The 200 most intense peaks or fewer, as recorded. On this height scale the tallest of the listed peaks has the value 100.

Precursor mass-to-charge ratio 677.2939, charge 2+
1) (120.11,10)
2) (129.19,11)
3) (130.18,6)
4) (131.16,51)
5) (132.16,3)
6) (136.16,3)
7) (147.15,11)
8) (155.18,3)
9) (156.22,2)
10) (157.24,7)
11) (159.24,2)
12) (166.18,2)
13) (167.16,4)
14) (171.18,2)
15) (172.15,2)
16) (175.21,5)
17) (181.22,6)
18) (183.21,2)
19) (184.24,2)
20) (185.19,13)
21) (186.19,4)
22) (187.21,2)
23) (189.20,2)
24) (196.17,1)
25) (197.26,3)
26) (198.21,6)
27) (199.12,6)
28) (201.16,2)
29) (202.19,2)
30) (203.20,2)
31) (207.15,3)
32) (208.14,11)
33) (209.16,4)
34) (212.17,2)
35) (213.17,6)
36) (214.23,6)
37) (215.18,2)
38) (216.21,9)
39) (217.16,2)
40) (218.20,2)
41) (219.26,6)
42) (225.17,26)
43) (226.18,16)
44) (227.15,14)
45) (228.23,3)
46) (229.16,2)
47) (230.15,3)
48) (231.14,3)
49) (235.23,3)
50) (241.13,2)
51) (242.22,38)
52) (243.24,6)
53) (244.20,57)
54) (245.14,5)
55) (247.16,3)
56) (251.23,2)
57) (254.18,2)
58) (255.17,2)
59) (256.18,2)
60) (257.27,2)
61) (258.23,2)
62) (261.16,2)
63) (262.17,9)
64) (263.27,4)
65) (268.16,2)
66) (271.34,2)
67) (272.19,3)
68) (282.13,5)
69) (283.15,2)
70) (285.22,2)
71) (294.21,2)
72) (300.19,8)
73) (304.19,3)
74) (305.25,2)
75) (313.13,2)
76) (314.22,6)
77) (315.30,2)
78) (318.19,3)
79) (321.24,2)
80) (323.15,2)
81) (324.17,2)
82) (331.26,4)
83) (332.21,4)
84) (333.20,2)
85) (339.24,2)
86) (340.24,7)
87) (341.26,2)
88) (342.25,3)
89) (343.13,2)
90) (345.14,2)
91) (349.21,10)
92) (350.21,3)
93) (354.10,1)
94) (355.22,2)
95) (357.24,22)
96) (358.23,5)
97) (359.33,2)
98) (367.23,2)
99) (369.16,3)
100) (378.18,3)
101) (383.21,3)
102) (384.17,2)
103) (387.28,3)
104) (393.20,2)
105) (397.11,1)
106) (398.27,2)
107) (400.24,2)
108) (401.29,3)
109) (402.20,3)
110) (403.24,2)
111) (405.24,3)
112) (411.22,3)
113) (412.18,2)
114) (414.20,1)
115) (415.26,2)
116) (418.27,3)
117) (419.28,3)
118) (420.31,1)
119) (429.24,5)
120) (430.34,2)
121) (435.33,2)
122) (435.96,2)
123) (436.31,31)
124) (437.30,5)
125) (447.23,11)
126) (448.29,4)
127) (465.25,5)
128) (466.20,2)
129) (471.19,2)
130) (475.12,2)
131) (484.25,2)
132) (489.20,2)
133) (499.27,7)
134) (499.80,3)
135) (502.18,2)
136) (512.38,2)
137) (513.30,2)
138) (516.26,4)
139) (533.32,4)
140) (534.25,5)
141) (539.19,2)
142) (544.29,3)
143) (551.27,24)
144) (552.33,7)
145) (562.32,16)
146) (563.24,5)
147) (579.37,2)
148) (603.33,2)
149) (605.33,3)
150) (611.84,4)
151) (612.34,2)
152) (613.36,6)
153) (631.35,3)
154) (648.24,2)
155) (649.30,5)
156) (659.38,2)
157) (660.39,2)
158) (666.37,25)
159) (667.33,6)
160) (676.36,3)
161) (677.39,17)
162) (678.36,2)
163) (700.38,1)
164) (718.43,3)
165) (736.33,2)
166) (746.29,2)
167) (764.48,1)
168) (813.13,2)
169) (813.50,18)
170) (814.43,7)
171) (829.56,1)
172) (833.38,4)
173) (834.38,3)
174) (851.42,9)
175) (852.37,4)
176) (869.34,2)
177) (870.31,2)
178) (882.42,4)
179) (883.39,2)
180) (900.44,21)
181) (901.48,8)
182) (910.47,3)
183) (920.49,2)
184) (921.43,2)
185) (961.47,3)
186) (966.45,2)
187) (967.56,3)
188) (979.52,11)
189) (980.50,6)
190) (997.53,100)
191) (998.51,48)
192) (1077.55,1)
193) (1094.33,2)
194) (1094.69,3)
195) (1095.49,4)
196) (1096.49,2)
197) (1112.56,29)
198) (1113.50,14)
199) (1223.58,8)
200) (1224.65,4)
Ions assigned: 147.15 y1+; 262.17 y2+; 349.21 y3+; 436.31 y4+; 551.27 y5+; 666.37 y6+; 813.50 y7+; 900.44 y8+; 997.53 y9+; 1112.56 y10+; 242.22 b2+; 357.24 b3+; 129.19 y1-H2O+; 244.20 y2-H2O+; 331.26 y3-H2O+; 332.21 y3-NH3+; 418.27 y4-H2O+; 533.32 y5-H2O+; 534.25 y5-NH3+; 649.30 y6-NH3+; 882.42 y8-H2O+; 979.52 y9-H2O+; 1095.49 y10-NH3+; 1223.58 y11-NH3+; 225.17 b2-NH3+; 340.24 b3-NH3+; 214.23 a2+; 120.11 immonium F; 350.21 y3+ iso1; 358.23 b3+ iso1; 552.33 y5+ iso1; 667.33 y6+ iso1; 814.43 y7+ iso1; 998.51 y9+ iso1; 1096.49 y10-NH3+ iso1; 1113.50 y10+ iso1; 1224.65 y11-NH3+ iso1
Hits:
1) IQDPSFDDSSDK [very high]
PTMs: none
Intensity explained: 50%
Backbone bonds with an ion: 10 of 11
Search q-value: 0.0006
Protein: Prohibitin-2 (551944, A0A7M7RB08)
Species: Apis mellifera
Observed mass: 1352.573 Da
Order not fixed by the main ion series: I1-Q2

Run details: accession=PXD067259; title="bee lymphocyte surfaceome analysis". The material is from Apis mellifera. Experimental condition: material: hemocytes; extract: cell-surface tryptic shaving peptides. The protease here was trypsin. MS instrument: Orbitrap Exploris 240 | fragmentation: HCD. The fragment scans are low resolution (about ±0.5 m/z).